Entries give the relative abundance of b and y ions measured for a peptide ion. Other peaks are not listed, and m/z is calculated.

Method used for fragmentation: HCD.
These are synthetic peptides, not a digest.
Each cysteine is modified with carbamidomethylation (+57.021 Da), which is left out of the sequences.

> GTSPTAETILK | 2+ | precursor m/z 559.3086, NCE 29
147.113	9	y1
159.076	6	b2
260.197	7	y2
373.281	2	y3
388.232	2	y7++
436.758	100	y8++
474.329	7	y4
480.274	28	y9++
603.371	10	y5
674.408	25	y6
775.456	33	y7
872.509	60	y8
959.541	21	y9

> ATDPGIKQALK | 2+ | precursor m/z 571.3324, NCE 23
147.113	5	y1
173.092	2	b2
260.197	1	y2
288.119	4	b3
331.234	1	y3
379.250	1	y7++
427.777	100	y8++
441.738	1	b9++
442.193	1	b5
459.293	1	y4
485.290	14	y9++
498.280	1	b10++
535.814	4	y10++
555.277	3	b6
587.388	3	y5
700.472	1	y6
757.493	2	y7
811.431	1	b8
854.546	12	y8
882.468	2	b9
969.573	3	y9
995.552	4	b10

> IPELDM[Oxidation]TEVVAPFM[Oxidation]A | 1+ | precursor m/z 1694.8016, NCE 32
211.144	16	b2
237.090	43	y2
340.187	84	b3
384.159	22	y3
453.271	29	b4
481.212	94	y4
552.249	70	y5
568.298	68	b5
715.333	28	b6
816.381	33	b7
945.423	100	b8
1044.492	99	b9
1143.560	40	b10

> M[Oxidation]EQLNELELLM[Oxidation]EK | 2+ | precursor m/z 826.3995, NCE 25
147.113	12	y1
276.155	16	y2
277.085	53	b2
405.144	97	b3
423.191	58	y3
518.228	37	b4
536.275	45	y4
632.271	10	b5
649.359	54	y5
688.361	17	y11++
761.313	20	b6
778.401	57	y6
874.398	11	b7
891.486	55	y7
1003.440	13	b8
1020.528	43	y8
1116.524	15	b9
1134.571	100	y9
1229.608	10	b10
1247.655	56	y10
1375.714	31	y11
1504.756	5	y12
1505.686	5	b12

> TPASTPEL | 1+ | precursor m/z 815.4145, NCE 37
132.102	1	y1
199.108	100	b2
261.145	8	y2
270.145	53	b3
357.177	24	b4
358.197	63	y3
458.225	4	b5
459.245	6	y4
714.367	1	y7

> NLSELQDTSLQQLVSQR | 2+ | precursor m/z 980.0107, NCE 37
175.119	42	y1
228.134	96	b2
303.178	15	y2
315.166	16	b3
390.210	100	y3
444.209	17	b4
489.278	43	y4
557.293	6	b5
602.362	33	y5
685.352	3	b6
730.421	29	y6
800.378	1	b7
858.479	34	y7
971.563	22	y8
1058.595	45	y9
1159.643	56	y10
1274.670	53	y11
1402.729	35	y12
1515.812	19	y13
1644.855	7	y14
1731.887	7	y15

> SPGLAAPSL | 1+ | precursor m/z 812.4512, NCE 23
185.092	1	b2
219.134	2	y2
316.187	11	y3
426.235	3	b5
497.272	100	b6
594.325	3	b7
628.366	1	y7
681.357	3	b8
725.419	1	y8

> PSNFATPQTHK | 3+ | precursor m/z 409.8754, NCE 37
147.113	17	y1
185.092	22	b2
193.113	4	y3++
284.172	51	y2
299.135	100	b3
305.669	17	y5++
356.193	3	y6++
385.219	38	y3
446.203	71	b4
513.278	17	y4
517.241	9	b5
610.331	70	y5
711.378	9	y6

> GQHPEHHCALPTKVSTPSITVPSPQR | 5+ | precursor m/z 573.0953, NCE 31
175.119	4	y1
186.087	2	b2
200.619	2	y3++
244.135	1	y4++
292.661	35	y5++
303.178	1	y2
323.146	7	b3
342.195	1	y6++
400.230	19	y3
412.183	2	b7++
487.262	11	y4
492.199	4	b8++
527.717	10	b9++
531.597	1	b14+++
549.242	1	b5
560.607	1	b15+++
584.315	100	y5
594.290	5	b16+++
626.641	1	b17+++
655.651	14	b18+++
683.383	3	y6
686.300	3	b6
693.346	2	b19+++
727.029	2	b20+++
747.357	2	b13++
784.431	2	y7
796.891	1	b14++
823.359	2	b7
840.407	1	b15++
890.931	3	b16++
982.973	3	b18++
1039.516	1	b19++
1090.039	1	b20++
1167.511	3	b10